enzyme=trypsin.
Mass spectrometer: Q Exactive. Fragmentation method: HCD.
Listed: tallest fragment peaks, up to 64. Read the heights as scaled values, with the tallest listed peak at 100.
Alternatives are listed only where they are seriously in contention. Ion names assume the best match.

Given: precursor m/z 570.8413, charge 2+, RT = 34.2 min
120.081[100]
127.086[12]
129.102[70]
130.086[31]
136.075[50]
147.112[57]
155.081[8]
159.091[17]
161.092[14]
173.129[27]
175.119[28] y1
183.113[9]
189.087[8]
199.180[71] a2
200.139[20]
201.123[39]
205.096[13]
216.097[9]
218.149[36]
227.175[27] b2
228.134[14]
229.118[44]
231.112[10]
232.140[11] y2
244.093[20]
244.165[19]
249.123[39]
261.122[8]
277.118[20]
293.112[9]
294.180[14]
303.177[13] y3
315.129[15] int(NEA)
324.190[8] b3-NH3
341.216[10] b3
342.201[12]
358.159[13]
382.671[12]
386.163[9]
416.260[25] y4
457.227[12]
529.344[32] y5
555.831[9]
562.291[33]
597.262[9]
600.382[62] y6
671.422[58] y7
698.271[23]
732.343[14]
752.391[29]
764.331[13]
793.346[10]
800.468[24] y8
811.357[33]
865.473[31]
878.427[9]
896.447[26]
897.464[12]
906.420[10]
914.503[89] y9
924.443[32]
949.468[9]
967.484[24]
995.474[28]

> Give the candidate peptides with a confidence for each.
LLNEAAILAGR (almost certain, 99%)